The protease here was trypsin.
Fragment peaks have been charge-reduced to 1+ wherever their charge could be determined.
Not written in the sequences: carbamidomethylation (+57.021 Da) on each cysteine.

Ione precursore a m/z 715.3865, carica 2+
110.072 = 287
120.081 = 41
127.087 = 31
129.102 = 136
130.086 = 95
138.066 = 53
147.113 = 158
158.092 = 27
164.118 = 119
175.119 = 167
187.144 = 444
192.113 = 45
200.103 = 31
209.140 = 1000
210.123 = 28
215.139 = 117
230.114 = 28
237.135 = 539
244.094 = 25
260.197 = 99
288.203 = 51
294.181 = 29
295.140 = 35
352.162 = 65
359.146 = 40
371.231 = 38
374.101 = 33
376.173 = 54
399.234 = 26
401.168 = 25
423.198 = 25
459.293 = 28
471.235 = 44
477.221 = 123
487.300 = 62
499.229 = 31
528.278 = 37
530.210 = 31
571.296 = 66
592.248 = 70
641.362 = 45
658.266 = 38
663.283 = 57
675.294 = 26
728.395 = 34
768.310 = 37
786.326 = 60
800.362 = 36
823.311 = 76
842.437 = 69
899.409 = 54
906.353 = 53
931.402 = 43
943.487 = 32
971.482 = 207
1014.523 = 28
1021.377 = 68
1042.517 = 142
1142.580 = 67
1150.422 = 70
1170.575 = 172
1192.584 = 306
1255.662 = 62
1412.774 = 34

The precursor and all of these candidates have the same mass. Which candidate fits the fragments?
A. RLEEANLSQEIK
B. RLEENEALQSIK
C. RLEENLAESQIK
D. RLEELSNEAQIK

D.

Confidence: 99%
Ions assigned: y1-H2O (129.102), y1-NH3 (130.086), y1 (147.113), y2 (260.197), y3-NH3 (371.231), b3 (399.234), y4 (459.293), b4 (528.278), b5 (641.362), b6 (728.395), b7 (842.437), a8 (943.487), b8 (971.482), a9 (1014.523), b9 (1042.517), y10-H2O (1142.580), b10 (1170.575), y11-H2O (1255.662)